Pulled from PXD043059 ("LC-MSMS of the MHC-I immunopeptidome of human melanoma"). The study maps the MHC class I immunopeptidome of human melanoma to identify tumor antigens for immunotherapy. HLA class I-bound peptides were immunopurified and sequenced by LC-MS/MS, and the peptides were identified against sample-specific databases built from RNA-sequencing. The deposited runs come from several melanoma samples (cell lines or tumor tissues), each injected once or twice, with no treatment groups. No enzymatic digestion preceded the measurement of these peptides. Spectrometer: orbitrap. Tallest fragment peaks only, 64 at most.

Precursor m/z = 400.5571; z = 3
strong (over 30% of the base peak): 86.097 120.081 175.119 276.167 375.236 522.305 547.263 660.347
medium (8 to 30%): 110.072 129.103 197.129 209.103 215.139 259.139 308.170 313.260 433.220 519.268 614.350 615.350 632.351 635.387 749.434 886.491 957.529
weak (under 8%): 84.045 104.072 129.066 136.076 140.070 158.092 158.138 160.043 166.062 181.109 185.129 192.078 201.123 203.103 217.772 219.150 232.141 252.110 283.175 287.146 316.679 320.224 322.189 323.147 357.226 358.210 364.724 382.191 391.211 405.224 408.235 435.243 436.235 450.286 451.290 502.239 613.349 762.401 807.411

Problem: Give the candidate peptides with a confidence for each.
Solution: EIAHNLFVTR, near certain, 99%

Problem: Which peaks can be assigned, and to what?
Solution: 175.119 (y1) | 276.167 (y2) | 375.236 (y3) | 522.305 (y4) | 635.387 (y5) | 749.434 (y6) | 886.491 (y7) | 957.529 (y8) | 158.092 (y1-NH3) | 259.139 (y2-NH3) | 357.226 (y3-H2O) | 358.210 (y3-NH3) | 433.220 (b4-H2O) | 547.263 (b5-H2O) | 660.347 (b6-H2O) | 807.411 (b7-H2O) | 215.139 (a2) | 181.109 (int AH-CO) | 185.129 (int IA) | 201.123 (int VT) | 209.103 (int AH) | 252.110 (int HN) | 322.189 (int IAH) | 323.147 (int AHN) | 436.235 (int IAHN) | 84.045 (immonium E-H2O) | 86.097 (immonium L/I) | 110.072 (immonium H) | 120.081 (immonium F)

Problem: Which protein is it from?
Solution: GDP-D-glucose phosphorylase 1 (GDPGP1, Q6ZNW5), residues 284 to 293.

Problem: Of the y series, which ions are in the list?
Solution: y1, y2, y3, y4, y5, y6, y7 and y8.

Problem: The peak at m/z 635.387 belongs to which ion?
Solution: The m/z 635.387 peak is y5, meaning the last 5 residues (LFVTR), charge 1+.